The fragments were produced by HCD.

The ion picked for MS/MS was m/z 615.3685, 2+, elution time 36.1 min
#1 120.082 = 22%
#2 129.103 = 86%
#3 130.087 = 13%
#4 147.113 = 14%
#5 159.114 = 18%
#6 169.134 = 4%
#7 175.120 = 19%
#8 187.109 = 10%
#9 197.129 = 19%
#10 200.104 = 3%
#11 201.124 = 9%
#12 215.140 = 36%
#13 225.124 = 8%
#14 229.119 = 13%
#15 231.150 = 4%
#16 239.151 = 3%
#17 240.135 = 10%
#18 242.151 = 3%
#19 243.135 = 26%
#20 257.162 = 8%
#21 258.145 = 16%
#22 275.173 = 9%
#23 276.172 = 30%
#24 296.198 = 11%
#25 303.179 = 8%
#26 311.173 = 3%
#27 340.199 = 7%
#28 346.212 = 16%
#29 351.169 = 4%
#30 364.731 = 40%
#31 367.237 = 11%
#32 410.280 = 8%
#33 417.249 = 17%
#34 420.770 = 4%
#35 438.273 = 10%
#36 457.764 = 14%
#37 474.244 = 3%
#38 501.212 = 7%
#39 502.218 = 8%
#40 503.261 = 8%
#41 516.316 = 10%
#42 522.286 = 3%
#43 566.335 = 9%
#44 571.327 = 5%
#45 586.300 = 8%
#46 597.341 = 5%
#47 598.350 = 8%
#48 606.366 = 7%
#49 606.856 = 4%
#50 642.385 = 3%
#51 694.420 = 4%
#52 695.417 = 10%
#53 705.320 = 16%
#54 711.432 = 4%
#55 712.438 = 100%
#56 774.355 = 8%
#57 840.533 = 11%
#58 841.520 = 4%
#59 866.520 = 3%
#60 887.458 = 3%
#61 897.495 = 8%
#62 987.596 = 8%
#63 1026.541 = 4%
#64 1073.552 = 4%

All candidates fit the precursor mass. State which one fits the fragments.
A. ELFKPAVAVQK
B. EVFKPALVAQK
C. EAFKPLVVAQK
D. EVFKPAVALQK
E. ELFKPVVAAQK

Answer: E
For the b and y ions, the match counts are 7 for A, 4 for B, 3 for C, 3 for D and 10 for E.

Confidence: high
Fragment ions:
120.08	immonium F
129.10	y1-H2O
130.09	y1-NH3
147.11	y1
169.13	int(PV-CO)
197.13	int(PV)
200.10	int(AQ)
215.14	a2
225.12	b2-H2O
242.15	int(VAA)
243.14	b2
257.16	y2-H2O
258.15	y2-NH3
275.17	y2
276.17	int(FK)
296.20	int(PVV)
346.21	y3
367.24	int(PVVA)
417.25	y4
420.77	y8^2
438.27	int(PVVAA)
516.32	y5
566.34	int(PVVAAQ)
597.34	b5-H2O
606.37	precursor-H2O^2
606.86	precursor-NH3^2
695.42	y7-NH3
712.44	y7
840.53	y8
866.52	b8-H2O
987.60	y9